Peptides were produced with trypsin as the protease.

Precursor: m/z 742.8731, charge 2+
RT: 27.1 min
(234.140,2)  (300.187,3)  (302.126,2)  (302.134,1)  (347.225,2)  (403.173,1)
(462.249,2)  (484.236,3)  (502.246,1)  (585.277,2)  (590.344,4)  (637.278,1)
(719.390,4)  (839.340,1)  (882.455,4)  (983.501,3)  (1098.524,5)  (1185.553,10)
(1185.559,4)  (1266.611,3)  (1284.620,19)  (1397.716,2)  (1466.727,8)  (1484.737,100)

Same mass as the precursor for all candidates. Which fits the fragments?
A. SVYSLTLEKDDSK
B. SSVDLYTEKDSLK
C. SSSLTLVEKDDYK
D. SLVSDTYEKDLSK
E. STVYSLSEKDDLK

D; SLVSDTYEKDLSK.

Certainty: very high
Peak identities: 234.14 is y2 | 300.19 is b3 | 302.13 is internal VSD | 347.23 is y3 | 462.25 is y4 | 484.24 is b5-18 | 502.25 is b5 | 585.28 is b6-18 | 590.34 is y5 | 719.39 is y6 | 882.46 is y7 | 983.50 is y8 | 1098.52 is y9 | 1185.56 is y10 | 1266.61 is y11-18 | 1284.62 is y11 | 1397.72 is y12 | 1484.74 is precursor